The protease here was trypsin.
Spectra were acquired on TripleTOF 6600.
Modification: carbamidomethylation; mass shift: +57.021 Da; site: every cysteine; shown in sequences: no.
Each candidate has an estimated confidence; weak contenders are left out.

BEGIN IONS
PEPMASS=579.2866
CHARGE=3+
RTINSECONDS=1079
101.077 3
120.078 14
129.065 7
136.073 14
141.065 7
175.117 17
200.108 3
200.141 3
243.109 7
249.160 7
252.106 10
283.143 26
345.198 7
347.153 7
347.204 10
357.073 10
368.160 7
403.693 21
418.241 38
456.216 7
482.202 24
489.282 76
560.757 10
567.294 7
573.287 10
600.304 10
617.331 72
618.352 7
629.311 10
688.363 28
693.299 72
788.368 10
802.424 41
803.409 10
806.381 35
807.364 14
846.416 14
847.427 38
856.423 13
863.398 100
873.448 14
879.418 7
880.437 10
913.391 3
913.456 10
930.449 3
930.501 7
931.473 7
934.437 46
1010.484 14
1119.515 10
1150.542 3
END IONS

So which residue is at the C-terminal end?
Residue: arginine (R).

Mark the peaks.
[(175.12, "y1 +R"), (347.20, "y3 +AT"), (418.24, "y4 +A"), (489.28, "y5 +A"), (617.33, "y6 +Q"), (688.36, "y7 +A"), (802.42, "y8 +N"), (873.45, "y9 +A"), (252.11, "b2 +NH"), (482.20, "b4 +TE"), (693.30, "b7 +PGG"), (347.15, "b7²⁺"), (806.38, "b8 +L"), (403.69, "b8²⁺"), (863.40, "b9 +G"), (934.44, "b10 +A"), (1119.52, "b12 +NA"), (600.30, "y6-NH3"), (856.42, "y9-NH3"), (913.46, "y10-NH3"), (788.37, "b8-H2O"), (573.29, "parent-H2O³⁺"), (129.07, "GA internal"), (243.11, "GAN internal")]

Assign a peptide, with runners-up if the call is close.
NHTEPGGLGANAQAAATR
Conf.: 98%